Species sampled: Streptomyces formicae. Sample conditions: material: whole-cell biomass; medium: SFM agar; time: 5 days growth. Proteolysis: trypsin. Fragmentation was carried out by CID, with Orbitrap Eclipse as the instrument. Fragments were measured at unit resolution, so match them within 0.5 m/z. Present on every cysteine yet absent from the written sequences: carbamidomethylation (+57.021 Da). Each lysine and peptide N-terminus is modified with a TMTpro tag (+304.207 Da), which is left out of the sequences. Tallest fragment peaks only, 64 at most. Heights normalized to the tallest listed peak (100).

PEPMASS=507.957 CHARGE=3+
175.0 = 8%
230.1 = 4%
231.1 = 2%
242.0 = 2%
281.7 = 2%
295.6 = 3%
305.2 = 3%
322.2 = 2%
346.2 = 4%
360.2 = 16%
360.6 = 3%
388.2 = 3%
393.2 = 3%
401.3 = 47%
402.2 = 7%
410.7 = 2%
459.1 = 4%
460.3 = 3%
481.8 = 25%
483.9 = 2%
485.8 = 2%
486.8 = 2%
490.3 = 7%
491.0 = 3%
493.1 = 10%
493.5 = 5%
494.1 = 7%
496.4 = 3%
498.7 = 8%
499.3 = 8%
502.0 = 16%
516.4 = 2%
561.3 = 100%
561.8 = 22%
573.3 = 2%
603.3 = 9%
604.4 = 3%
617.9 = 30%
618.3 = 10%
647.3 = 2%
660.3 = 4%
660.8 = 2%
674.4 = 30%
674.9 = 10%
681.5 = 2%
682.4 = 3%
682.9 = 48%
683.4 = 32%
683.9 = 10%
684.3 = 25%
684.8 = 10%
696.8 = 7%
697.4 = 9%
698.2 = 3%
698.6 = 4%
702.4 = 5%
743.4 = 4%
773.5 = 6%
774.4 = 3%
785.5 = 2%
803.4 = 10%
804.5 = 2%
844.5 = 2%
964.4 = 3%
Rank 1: REETVSDLLR
How sure: 0.99
Close rivals: none found
PTMs: only the fixed ones; Theoretical neutral mass: 1520.8483 Da; Source protein: Uncharacterized protein (KY5_1257, A0A291Q445); Location: 625-634; Neutral mass: 1520.849 Da; Order not shown by the fragments: R1-E3, T4-V5
Interpreted peaks: y1 175.0, b3++ 360.2, y3 401.3, y4-NH3 499.3, p-H2O+++ 502.0, y4 516.4, b7++ 561.3, y5 603.3, y5 isotope 604.4, b8++ 617.9, b9++ 674.4, y7 803.4, y7 isotope 804.5